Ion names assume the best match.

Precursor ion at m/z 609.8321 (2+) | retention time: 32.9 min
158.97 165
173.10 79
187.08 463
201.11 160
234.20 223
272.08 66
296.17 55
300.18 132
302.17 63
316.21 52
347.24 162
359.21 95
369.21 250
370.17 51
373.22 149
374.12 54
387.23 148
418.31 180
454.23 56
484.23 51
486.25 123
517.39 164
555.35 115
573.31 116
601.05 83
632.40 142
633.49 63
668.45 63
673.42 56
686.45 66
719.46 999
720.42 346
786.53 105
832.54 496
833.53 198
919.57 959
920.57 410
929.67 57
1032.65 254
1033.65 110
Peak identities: b2 = 187.08 | y2 = 234.20 | a3 = 272.08 | b3 = 300.18 | y3 = 347.24 | a4 = 359.21 | b4-H2O = 369.21 | b4 = 387.23 | y4 = 418.31 | y5 = 517.39 | precursor-H2O++ = 601.05 | y6 = 632.40 | y6 isotope = 633.49 | y7 = 719.46 | y7 isotope = 720.42 | y8 = 832.54 | y8 isotope = 833.53 | y9 = 919.57 | y9 isotope = 920.57 | y10 = 1032.65 | y10 isotope = 1033.65
First choice: GELSISDVAISK
Estimated probability: 0.99
Modified residues: none
Formula: C52H91N13O20
Precursor mass error: -0.6 ppm
Explained intensity: 78%
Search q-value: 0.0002
Observed mass: 1217.650 Da

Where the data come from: Experimental condition: organism: enrichment culture (Acetobacterium wieringae and Comamonas sp.); material: cells; medium: H2/bicarbonate minimal medium; treatment: no isoprene; time: 10 days. The peptides result from digestion with trypsin. Data were collected with HCD fragmentation on Orbitrap Fusion Lumos. Expect fragment mass errors of up to 0.5 m/z.